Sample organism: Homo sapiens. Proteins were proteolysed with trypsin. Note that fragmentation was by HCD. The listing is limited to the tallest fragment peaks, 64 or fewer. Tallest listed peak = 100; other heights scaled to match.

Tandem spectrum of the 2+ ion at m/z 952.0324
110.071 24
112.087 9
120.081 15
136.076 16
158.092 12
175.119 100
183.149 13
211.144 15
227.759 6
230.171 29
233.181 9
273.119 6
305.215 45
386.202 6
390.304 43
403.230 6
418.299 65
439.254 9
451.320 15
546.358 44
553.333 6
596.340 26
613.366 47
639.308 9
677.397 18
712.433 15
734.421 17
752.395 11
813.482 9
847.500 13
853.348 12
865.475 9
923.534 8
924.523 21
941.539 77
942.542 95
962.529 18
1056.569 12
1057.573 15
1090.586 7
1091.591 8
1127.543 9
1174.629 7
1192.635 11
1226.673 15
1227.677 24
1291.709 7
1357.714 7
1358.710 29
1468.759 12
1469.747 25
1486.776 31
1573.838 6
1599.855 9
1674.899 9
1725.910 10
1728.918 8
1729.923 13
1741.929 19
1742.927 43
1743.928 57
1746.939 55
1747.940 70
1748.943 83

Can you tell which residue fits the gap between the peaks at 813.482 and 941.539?
The gap equals 128.057 and corresponds to glutamine (Q), which has a residue mass of 128.059.

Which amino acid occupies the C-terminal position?
Residue: arginine (R).

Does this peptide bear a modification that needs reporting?
Yes, it carries a TMTpro tag on the N-terminus.

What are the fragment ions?
112.087 is imm R-NH3, 158.092 is y1-NH3, 175.119 is y1, 183.149 is internal PL-CO, 211.144 is internal PL, 273.119 is y2-NH3, 305.215 is cleaved tag, 386.202 is y3-NH3, 390.304 is a1, 403.230 is y3, 418.299 is b1, 439.254 is internal PLLD, 546.358 is b2, 596.340 is y5-NH3, 613.366 is y5, 677.397 is b3, 712.433 is y6, 734.421 is b4, 813.482 is y7, 847.500 is b5, 923.534 is y8-H2O, 941.539 is y8, 962.529 is b6, 1056.569 is y9, 1057.573 is y9 13C, 1090.586 is b7, 1091.591 is b7 13C, 1226.673 is y11, 1357.714 is y12

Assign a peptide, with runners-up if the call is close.
1. [TMTpro]-IQMGIDQTVPLLDR (0.99)

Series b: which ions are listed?
b1, b2, b3, b4, b5, b6 and b7.